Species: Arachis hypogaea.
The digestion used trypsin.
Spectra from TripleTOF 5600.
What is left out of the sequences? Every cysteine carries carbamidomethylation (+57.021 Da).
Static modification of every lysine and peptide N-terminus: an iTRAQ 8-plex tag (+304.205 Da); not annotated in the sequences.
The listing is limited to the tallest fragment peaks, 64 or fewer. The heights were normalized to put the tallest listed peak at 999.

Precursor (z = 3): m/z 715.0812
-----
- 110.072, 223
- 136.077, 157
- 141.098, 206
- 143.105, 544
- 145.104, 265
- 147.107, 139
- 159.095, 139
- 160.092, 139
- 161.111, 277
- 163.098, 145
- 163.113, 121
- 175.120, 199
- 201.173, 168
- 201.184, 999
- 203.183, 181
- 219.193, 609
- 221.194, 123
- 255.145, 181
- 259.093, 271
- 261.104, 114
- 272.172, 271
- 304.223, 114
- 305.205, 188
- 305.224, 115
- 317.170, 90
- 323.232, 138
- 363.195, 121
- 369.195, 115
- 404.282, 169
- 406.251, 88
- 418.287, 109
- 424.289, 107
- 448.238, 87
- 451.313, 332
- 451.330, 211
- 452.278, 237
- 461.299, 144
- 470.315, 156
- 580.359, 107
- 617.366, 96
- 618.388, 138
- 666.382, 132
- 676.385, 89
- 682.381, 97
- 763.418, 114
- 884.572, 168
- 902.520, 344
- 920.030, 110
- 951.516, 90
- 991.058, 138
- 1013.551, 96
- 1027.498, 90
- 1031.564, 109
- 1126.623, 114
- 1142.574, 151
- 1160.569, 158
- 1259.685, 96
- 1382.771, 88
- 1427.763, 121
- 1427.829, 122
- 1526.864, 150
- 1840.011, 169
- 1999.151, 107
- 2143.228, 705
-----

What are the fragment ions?
y1 175.12 | y2 272.17 | y4 470.32 | y5 617.37 | y8 902.52 | y9 1031.56 | y11 1259.69 | b1 452.28 | b2 884.57 | b7 1427.83 | b8 1526.86 | y2-NH3 255.15 | y9-H2O 1013.55 | y10-H2O 1142.57 | a1 424.29

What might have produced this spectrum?
FKVEEGEVFVVPR
Certainty: high, 99%
Competing matches: none found

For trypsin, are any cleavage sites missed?
Yes; the enzyme missed 1, after K2.

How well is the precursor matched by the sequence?
Taking 715.0839 as the calculated m/z, the error equals -3.8 ppm.